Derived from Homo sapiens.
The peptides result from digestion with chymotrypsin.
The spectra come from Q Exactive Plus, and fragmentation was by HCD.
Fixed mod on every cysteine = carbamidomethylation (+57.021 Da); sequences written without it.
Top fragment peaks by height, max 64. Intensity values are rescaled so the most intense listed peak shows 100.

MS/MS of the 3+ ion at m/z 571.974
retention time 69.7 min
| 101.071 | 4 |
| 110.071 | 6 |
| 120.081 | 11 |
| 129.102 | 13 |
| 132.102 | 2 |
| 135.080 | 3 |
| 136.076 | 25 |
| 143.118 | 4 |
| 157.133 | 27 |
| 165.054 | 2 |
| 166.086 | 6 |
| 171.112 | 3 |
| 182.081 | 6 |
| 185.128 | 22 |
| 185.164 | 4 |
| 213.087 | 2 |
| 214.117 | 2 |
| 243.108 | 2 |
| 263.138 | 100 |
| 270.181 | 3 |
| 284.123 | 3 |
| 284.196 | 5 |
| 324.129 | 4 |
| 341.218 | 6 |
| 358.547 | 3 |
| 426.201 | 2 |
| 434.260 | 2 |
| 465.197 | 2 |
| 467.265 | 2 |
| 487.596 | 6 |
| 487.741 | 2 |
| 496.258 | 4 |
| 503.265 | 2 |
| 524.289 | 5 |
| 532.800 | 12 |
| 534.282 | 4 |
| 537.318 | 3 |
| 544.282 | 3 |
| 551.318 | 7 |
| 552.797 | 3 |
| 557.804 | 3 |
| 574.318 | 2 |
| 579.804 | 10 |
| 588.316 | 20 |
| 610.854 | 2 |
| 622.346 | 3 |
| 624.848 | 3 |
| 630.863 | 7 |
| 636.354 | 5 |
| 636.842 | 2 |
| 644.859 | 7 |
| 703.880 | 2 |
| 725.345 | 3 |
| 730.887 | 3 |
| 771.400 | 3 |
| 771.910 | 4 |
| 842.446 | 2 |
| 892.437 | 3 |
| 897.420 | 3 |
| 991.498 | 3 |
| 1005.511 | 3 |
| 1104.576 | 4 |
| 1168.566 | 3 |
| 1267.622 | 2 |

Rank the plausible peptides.
AIVNKAHQANQLYPF
Chance of being right: 0.99

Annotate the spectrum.
y1 166.086, y2 263.138, y3 426.201, b2 185.128, b3 284.196, b9^2+ 467.265, b10^2+ 524.289, b11^2+ 588.316, b12^2+ 644.859, b11-NH3^2+ 579.804, a2 157.133, int. VN 214.117, int. NQ 243.108, imm Q 101.071, imm H 110.071, imm F 120.081, imm Y 136.076